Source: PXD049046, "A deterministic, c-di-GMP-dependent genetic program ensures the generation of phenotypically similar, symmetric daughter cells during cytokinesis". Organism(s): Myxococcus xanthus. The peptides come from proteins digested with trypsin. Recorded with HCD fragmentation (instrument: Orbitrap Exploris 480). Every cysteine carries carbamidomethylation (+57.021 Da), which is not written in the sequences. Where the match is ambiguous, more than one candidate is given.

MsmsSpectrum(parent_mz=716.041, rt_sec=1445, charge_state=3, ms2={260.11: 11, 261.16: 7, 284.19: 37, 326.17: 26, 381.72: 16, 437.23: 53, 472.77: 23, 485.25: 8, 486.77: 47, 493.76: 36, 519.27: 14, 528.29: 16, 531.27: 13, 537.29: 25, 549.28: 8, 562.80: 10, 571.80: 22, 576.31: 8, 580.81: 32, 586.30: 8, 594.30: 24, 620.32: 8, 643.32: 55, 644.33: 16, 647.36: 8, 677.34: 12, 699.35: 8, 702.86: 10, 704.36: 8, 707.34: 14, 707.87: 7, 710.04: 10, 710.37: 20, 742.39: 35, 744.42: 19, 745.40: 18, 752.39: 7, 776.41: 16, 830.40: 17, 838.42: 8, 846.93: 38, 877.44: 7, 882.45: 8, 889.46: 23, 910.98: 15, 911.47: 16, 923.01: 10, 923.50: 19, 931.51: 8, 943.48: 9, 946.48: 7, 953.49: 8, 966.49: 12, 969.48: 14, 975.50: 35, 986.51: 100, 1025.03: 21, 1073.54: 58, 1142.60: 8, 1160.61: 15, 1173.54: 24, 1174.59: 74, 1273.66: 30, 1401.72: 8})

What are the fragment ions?
y8 at 986.51; y10 at 1174.59; y9 at 1073.54; y5 at 643.32; b8++ at 437.23; b9++ at 486.77; y15++ at 846.93; y8++ at 493.76; y17++ at 975.50; y6 at 742.39; b11++ at 580.81; y11 at 1273.66; b3 at 326.17; b10++ at 537.29; y7 at 889.46; b11-H2O++ at 571.80; y18++ at 1025.03; p-NH3+++ at 710.37; b7 at 745.40; b10-H2O++ at 528.29; y16++ at 910.98; b11 at 1160.61; internal PGHQV at 519.27; y8-NH3 at 969.48; y17-H2O++ at 966.49; p-H2O+++ at 710.04; b13++ at 702.86; y3 at 485.25; y15-NH3++ at 838.42; y12 at 1401.72; y4 at 586.30; b11-H2O at 1142.60

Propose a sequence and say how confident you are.
PVEKPGHQVTSPFVGTFYR
Confidence: secure

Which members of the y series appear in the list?
y3, y4, y5, y6, y7, y8, y9, y10, y11, y12, y15, y16, y17 and y18.

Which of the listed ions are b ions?
b3, b7, b8, b9, b10, b11 and b13.